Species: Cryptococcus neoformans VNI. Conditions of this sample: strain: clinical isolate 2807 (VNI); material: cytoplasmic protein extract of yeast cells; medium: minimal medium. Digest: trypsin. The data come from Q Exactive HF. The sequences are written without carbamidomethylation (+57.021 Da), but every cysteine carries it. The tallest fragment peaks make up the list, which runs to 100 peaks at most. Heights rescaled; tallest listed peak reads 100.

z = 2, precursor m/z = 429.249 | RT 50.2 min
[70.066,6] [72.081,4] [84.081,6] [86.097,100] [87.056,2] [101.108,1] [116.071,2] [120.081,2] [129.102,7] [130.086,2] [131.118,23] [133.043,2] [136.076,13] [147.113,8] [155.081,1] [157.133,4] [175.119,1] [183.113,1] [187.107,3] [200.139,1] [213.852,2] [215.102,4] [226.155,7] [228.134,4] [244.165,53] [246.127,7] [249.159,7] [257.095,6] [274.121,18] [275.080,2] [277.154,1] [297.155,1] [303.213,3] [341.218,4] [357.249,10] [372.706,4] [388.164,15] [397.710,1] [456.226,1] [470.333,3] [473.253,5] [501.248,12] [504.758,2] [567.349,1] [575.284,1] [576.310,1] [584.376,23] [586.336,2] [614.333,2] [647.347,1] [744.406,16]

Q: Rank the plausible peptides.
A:
  LCNILPK [0.99]

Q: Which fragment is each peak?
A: 147.11 y1, 244.17 y2, 357.25 y3, 470.33 y4, 584.38 y5, 744.41 y6, 372.71 y6++, 274.12 b2, 388.16 b3, 501.25 b4, 614.33 b5, 129.10 y1-H2O, 130.09 y1-NH3, 226.16 y2-H2O, 567.35 y5-NH3, 246.13 a2, 473.25 a4, 586.34 a5, 200.14 int(NI-CO), 228.13 int(NI), 275.08 int(CN), 341.22 int(NIL), 70.07 imm. P, 84.08 imm. K-NH3, 86.10 imm. L/I, 87.06 imm. N, 101.11 imm. K, 133.04 imm. C(cam)

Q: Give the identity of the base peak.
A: m/z 86.097 = imm. L/I; the immonium ion of leucine or isoleucine.

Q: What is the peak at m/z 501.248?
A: The ion b4 gives the peak at m/z 501.248; it corresponds to the first 4 residues (LCNI), charge 1+.

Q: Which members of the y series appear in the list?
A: y1, y2, y3, y4, y5 and y6.